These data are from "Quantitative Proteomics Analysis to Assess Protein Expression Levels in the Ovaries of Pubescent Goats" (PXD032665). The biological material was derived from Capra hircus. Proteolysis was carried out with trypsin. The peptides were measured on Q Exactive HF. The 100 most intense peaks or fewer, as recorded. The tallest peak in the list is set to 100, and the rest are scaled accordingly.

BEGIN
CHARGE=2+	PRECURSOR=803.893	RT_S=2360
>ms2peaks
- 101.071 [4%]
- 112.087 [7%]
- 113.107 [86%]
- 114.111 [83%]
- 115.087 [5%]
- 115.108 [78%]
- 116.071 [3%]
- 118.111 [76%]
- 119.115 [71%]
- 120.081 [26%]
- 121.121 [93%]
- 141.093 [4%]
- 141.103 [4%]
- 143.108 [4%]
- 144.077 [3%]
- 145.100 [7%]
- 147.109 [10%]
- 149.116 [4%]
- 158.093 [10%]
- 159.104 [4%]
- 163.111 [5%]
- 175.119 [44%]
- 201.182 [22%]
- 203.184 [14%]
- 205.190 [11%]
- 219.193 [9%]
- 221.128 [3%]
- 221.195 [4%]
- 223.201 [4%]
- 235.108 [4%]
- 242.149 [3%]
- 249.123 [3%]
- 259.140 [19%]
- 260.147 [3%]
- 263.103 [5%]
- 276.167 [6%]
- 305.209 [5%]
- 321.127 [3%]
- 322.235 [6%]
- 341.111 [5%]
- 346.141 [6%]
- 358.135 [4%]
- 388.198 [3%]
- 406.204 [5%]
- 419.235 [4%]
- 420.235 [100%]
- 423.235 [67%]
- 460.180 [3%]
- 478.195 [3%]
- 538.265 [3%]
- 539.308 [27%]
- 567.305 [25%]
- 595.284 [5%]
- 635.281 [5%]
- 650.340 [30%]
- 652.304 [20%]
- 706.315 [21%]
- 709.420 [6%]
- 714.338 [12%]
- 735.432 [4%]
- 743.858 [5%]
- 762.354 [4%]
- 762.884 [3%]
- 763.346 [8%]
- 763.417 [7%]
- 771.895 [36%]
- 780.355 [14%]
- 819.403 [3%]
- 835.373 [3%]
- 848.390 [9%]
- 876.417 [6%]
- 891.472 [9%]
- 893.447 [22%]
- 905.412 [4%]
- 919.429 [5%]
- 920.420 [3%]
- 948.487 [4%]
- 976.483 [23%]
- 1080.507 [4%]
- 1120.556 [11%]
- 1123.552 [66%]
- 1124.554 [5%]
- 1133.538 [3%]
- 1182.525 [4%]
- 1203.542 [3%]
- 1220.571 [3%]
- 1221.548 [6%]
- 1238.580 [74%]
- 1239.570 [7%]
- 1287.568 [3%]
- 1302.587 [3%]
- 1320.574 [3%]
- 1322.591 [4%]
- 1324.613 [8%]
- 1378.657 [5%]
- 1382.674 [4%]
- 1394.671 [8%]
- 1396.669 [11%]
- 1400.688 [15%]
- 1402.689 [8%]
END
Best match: (+304.21)-DFM(+15.99)IQGGDFTR
Assignment confidence: 99%
Mods: an iTRAQ 8-plex tag on the N-terminus and oxidation on M3
Formula: C63[13C]7H107N18[15N]O22S
Bond coverage: 10 of 10
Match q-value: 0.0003
Precursor neutral mass: 1605.771 Da
Identified fragments: y1 (175.119), y2 (276.167), y3 (423.235), y4 (538.265), y5 (595.284), y6 (652.304), y7 (780.355), y8 (893.447), b1 (420.235), b2 (567.305), b3 (714.338), y1-NH3 (158.093), y2-NH3 (259.140), y3-NH3 (406.204), y6-NH3 (635.281), y7-H2O (762.354), y8-NH3 (876.417), y9-CH4SO (976.483), y10-CH4SO (1123.552), b8-CH4SO (1120.556), a2 (539.308), p-CH4SO^2 (771.895), QGGD internal (358.135), Imm-Q (101.071), Imm-R-NH3 (112.087), tag reporter (113.107), tag reporter (114.111), tag reporter (115.108), tag reporter (118.111), tag reporter (119.115), tag reporter (121.121), y10-CH4SO M+1 (1124.554)